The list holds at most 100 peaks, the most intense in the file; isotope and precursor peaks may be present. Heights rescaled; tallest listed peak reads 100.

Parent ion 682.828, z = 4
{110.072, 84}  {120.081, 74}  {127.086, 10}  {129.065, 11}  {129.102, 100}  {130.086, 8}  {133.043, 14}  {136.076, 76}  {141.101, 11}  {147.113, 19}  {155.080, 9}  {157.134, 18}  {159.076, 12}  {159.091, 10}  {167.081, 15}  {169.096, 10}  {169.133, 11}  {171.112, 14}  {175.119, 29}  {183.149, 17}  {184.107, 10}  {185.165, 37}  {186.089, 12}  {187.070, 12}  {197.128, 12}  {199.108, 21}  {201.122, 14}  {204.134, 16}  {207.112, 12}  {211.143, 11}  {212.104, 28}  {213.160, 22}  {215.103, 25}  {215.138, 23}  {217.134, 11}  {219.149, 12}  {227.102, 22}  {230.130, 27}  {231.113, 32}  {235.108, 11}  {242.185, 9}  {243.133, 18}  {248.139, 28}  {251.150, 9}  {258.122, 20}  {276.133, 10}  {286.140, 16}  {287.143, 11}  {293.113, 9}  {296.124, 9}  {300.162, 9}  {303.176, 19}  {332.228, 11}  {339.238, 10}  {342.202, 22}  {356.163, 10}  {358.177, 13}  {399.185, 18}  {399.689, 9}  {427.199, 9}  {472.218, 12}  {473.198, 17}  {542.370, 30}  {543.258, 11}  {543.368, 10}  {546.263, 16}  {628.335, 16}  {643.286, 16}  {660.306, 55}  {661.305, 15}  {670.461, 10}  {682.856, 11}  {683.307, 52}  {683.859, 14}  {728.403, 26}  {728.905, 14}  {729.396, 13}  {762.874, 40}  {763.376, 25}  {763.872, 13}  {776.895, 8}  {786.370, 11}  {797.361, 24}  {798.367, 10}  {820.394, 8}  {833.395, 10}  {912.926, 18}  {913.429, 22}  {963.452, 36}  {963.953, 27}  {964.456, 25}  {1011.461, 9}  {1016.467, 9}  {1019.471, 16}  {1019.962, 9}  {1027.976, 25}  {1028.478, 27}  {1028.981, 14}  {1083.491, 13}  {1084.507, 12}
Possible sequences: {"QFVDALETGQDARAAMNLHNNEAGR": 0.90}
Mods: none
Monoisotopic mass: 2727.2783 Da
Explained intensity: 42%
Bond coverage: 11 of 24
Measured neutral mass: 2727.283 Da
Residues the ladder does not order: Q1-F2, V3-L6, G9-Q10, A12-L18, N21-E22, A23-G24
Labelled peaks: 110.072: imm H, 120.081: imm F, 175.119: y1, 248.139: a2, 258.122: b2-H2O, 276.133: b2, 286.140: int(VDA), 303.176: y3, 358.177: b3-NH3, 399.185: y7++, 399.689: y7++ M+1, 472.218: b4-H2O, 473.198: b4-NH3, 543.258: b5-H2O, 546.263: y5, 643.286: y6-NH3, 660.306: y6, 661.305: y6 M+1, 762.874: y14++, 763.376: y14++ M+1, 763.872: y14++ M+2, 786.370: b7-NH3, 797.361: y7, 798.367: y7 M+1, 820.394: y15++, 912.926: y17++, 913.429: y17++ M+1, 963.452: y18++, 963.953: y18++ M+1, 964.456: y18++ M+2, 1019.471: y19-NH3++, 1027.976: y19++, 1028.478: y19++ M+1, 1028.981: y19++ M+2, 1083.491: b20-NH3++

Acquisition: The sample: run type: standard. Fragmentation by HCD. These are synthetic peptides, not a digest.